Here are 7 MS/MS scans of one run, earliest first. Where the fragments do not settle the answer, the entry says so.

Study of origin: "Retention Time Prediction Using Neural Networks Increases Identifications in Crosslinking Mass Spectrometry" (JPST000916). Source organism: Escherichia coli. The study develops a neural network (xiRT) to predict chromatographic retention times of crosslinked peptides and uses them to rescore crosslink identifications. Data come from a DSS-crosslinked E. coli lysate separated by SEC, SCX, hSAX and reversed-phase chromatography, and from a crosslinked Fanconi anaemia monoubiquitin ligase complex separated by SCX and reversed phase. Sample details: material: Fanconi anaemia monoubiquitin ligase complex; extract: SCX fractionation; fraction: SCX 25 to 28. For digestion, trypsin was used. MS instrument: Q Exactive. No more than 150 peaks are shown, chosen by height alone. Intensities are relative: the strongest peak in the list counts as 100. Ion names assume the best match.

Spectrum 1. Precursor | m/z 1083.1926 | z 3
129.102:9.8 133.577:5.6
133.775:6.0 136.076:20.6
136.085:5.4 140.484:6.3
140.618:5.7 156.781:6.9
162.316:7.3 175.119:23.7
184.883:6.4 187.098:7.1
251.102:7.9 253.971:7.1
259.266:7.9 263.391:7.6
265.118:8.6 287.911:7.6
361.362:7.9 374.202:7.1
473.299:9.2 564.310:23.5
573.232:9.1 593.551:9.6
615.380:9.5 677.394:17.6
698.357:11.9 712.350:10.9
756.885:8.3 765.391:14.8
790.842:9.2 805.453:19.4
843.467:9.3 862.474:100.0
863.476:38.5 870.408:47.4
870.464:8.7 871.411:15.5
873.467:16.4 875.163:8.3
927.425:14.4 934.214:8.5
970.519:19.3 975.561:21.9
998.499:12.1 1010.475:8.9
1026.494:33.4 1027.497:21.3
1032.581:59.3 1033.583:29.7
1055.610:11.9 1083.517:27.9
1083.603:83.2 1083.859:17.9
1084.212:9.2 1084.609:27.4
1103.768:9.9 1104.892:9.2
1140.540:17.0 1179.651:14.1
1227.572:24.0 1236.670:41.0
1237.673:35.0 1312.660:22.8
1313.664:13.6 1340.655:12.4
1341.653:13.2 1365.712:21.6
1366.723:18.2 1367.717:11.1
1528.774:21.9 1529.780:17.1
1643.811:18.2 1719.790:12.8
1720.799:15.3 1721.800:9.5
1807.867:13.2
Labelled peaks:
175.119: y1 +R
564.310: y5
677.394: y6 +I
805.453: y8 +GA
862.474: y9 +G
975.561: y10 +I
1032.581: y11 +G
1179.651: y12 +F
1236.670: y13 +G
1365.712: y14 +E
1528.774: y15 +Y
1643.811: y16 +D
698.357: b6
870.408: b8 +GD
927.425: b9 +G
1026.494: b10 +V
1140.540: b12 +GG
1227.572: b13 +S
1340.655: b14 +I
1719.790: b17 +TYD
712.350: b15-H2O²⁺
998.499: a10
1312.660: a14
265.118: internal TY
136.076: imm(Y)
863.476: y9 M+1
871.411: b8 M+1
1027.497: b10 M+1
1033.583: y11 M+1
1237.673: y13 M+1
1313.664: a14 M+1
1341.653: b14 M+1
1366.723: y14 M+1
1367.717: y14 M+2
1529.780: y15 M+1
1720.799: b17 M+1
1721.800: b17 M+2
Peptide call: DALRQNGDGVGGSITYDYEGFGIGGAISSSKR
Estimated probability: 99%

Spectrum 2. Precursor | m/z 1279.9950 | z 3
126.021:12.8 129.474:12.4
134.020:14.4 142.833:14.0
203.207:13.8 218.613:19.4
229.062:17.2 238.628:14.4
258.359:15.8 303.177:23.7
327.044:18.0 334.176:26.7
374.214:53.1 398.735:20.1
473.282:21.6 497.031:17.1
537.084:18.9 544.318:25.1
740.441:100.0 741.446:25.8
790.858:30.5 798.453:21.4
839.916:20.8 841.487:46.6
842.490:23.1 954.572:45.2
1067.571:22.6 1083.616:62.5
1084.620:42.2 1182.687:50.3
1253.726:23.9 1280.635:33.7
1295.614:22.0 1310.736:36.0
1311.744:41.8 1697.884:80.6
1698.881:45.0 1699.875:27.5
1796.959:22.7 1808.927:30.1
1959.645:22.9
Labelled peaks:
303.177: y3 +AGR
374.214: y4 +A
473.282: y5 +V
544.318: y6 +A
740.441: y8 +PV
841.487: y9 +T
954.572: y10 +L
1083.616: y11 +E
1182.687: y12 +V
1253.726: y13 +A
1310.736: y14 +G
1697.884: y18
1796.959: y19 +V
334.176: b3 +GYI
741.446: y8 M+1
842.490: y9 M+1
1084.620: y11 M+1
1311.744: y14 M+1
1698.881: y18 M+1
1699.875: y18 M+2
Peptide call: GYIVVDKYQNTNIEGIYAVGDNTGAVELTPVAVAAGR
Estimated probability: 90%

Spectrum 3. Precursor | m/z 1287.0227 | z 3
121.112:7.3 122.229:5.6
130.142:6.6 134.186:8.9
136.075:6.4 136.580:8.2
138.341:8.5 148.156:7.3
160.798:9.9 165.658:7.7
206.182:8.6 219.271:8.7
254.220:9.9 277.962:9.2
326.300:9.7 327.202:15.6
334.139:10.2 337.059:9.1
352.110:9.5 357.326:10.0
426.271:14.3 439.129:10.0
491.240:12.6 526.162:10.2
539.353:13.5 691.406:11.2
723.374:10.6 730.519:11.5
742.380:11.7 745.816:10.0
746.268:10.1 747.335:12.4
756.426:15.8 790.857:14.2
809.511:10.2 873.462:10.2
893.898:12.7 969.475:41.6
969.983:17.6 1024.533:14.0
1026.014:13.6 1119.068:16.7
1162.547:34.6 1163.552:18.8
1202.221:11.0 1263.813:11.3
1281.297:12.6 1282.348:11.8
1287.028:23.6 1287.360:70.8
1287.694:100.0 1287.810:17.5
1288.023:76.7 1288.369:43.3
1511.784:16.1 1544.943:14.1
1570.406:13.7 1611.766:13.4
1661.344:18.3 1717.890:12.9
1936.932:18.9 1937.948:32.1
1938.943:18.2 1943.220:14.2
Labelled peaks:
1162.547: y10
1611.766: y14
1936.932: y17 +PLD
327.202: b3 +VIN
426.271: b4 +V
539.353: b5 +I
691.406: b13²⁺
136.075: imm(Y)
1163.552: y10 M+1
1937.948: y17 M+1
1938.943: y17 M+2
Peptide call: VINVINGKTDTLLEISVLPLDSYAKPDIEANYQGR
Estimated probability: 60%

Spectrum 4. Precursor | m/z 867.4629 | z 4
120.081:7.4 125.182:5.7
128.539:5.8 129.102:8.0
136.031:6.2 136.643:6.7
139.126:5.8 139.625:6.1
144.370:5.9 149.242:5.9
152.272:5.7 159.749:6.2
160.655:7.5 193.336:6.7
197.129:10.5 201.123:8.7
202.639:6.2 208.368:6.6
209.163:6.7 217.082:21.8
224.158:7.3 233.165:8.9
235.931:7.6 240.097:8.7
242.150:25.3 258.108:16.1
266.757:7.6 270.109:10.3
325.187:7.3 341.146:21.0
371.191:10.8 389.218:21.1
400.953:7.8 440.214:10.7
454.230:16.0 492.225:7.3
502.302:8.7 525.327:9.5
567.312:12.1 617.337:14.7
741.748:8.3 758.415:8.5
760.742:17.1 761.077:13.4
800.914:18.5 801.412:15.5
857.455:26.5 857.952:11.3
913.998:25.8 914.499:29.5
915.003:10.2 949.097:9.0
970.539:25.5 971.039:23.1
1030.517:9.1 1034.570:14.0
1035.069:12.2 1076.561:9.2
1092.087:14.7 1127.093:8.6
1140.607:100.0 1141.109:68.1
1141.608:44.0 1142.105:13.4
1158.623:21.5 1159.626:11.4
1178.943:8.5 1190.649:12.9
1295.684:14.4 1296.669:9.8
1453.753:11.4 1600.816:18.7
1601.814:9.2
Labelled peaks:
617.337: y5
1158.623: y11
1295.684: y12 +H
1453.753: y14 +SA
1600.816: y15 +F
800.914: y15²⁺
857.455: y16²⁺ +I
913.998: y17²⁺ +L
970.539: y18²⁺ +I
1034.570: y20²⁺ +GA
1092.087: y21²⁺ +D
1140.607: y22²⁺ +P
760.742: y22³⁺
242.150: b3 +GAI
389.218: b4 +F
502.302: b5 +I
129.102: y1-H2O
201.123: y2-NH3
197.129: internal VP
217.082: internal SE
240.097: internal EQ-H2O
258.108: internal EQ
270.109: internal PDG
341.146: internal PDGA
371.191: internal IEQ
454.230: internal PDGAI
567.312: internal PDGAIL
120.081: imm(F)
761.077: y22³⁺ M+1
801.412: y15²⁺ M+1
857.952: y16²⁺ M+1
914.499: y17²⁺ M+1
915.003: y17²⁺ M+2
971.039: y18²⁺ M+1
1035.069: y20²⁺ M+1
1141.109: y22²⁺ M+1
1141.608: y22²⁺ M+2
1142.105: y22²⁺ M+3
1159.626: y11 M+1
1601.814: y15 M+1
Peptide call: GAIFIEQISEVPDGAILIFSAHGVSQAVRNEAK
Estimated probability: 90%

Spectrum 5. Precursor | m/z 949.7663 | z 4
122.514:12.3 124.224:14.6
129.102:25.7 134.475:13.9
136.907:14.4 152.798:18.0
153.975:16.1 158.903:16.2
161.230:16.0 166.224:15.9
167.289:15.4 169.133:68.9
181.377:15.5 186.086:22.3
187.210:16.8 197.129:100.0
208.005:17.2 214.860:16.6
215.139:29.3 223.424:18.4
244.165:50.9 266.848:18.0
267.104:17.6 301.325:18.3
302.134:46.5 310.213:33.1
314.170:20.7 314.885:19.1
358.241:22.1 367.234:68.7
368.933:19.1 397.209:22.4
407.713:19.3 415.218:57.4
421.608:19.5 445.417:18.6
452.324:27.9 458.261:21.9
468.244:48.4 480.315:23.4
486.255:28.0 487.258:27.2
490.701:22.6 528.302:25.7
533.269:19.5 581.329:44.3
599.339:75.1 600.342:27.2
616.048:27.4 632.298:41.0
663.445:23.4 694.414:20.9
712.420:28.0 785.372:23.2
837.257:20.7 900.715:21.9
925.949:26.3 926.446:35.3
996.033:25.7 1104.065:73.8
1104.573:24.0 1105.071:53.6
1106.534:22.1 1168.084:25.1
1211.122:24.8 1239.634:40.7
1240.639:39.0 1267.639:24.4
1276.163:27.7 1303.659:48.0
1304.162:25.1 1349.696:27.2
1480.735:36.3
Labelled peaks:
244.165: y2 +PK
1349.696: y13
1480.735: y14 +M
996.033: y19²⁺
1104.065: y21²⁺ +TD
215.139: b2 +IT
415.218: b4 +EA
528.302: b5 +L
599.339: b6 +A
712.420: b7 +I
129.102: y1-H2O
197.129: b2-H2O
397.209: b4-H2O
581.329: b6-H2O
694.414: b7-H2O
186.086: internal GAG
302.134: internal TEA
310.213: internal IPV
314.170: internal EAL
367.234: internal PVIG
480.315: internal PVIGI
600.342: b6 M+1
1104.573: y21²⁺ M+1
1105.071: y21²⁺ M+2
Peptide call: ITEALAIPVIGIGAGNVTDGQILVMHDAFGITGGHIPK
Estimated probability: 90%

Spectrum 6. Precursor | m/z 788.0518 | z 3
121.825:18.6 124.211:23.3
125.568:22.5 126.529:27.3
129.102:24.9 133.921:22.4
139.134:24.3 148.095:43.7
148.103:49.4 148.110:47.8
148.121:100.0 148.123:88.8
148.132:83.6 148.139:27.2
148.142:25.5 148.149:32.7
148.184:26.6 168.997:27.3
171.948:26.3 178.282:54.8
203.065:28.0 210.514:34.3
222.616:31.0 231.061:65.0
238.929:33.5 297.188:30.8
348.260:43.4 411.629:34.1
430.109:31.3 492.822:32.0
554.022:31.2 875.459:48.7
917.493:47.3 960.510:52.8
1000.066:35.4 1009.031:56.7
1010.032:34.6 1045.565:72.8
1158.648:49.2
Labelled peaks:
875.459: y8
1045.565: y10 +AV
1158.648: y11 +L
960.510: y18²⁺
1009.031: y19²⁺ +P
231.061: b2 +DD
129.102: y1-H2O
203.065: a2
Peptide call: DDDPSFDELVALAVETGREGVK
Estimated probability: 90%

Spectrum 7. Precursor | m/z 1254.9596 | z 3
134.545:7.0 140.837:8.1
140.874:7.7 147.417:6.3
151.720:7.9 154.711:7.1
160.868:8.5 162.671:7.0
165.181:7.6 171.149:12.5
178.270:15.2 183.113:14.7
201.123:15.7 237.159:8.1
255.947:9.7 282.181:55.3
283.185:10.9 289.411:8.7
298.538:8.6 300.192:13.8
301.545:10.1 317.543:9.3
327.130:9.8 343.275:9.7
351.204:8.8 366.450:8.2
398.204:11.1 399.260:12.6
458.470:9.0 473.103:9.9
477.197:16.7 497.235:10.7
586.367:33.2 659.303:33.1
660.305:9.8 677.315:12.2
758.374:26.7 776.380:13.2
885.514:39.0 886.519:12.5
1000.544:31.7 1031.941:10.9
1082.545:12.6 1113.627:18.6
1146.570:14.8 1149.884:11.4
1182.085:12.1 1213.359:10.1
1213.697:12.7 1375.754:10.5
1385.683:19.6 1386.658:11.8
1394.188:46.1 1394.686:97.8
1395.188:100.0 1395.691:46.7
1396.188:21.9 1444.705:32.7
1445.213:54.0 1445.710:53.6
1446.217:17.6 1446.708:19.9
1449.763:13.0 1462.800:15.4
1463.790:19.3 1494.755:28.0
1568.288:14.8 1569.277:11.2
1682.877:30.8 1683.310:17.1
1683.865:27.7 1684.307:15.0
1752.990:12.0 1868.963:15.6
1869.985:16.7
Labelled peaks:
586.367: y5
351.204: y6²⁺ +D
885.514: y8 +AI
1000.544: y9 +D
1113.627: y10 +I
1375.754: y12 +YV
1462.800: y13 +S
1682.877: y15 +GY
1868.963: y17 +SV
1394.188: y25²⁺
1444.705: y26²⁺ +T
201.123: b2 +VT
300.192: b3 +V
399.260: b4 +V
776.380: b7 +DDF
1385.683: y25-NH3²⁺
183.113: b2-H2O
282.181: b3-H2O
758.374: b7-H2O
327.130: internal PDN
477.197: internal VDDF
497.235: internal PDNVA
283.185: b3-H2O M+1
886.519: y8 M+1
1394.686: y25²⁺ M+1
1395.188: y25²⁺ M+2
1395.691: y25²⁺ M+3
1445.213: y26²⁺ M+1
1445.710: y26²⁺ M+2
1446.217: y26²⁺ M+3
Peptide call: VTVVDDFVTPDNVAQYMSVGYSYVIDAIDSVRPK
Estimated probability: 90%